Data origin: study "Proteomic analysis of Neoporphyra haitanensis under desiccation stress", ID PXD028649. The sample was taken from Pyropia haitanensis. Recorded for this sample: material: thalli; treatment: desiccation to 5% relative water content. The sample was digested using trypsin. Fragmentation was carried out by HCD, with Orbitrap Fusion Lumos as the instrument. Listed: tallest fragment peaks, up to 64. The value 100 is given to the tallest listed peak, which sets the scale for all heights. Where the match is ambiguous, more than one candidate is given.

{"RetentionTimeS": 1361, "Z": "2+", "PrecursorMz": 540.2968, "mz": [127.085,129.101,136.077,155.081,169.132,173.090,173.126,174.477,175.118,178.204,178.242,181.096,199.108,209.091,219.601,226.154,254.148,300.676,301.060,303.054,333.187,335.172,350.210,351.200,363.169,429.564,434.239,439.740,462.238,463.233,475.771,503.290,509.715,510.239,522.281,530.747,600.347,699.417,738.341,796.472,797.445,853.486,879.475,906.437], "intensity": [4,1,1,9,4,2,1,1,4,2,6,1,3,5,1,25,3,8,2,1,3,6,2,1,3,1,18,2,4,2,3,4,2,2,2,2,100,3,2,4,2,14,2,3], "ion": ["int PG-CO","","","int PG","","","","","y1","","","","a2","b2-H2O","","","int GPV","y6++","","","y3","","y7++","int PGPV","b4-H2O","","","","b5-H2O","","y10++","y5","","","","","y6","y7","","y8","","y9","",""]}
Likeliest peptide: EPGPVPGIGTR - 99%
Calculated monoisotopic mass: 1078.5771 Da | Precursor mass error: +1.8 ppm | Backbone bonds with an ion: 8 of 10 | Observed mass: 1078.579 Da | Residues the ladder does not order: G7-I8, G9-T10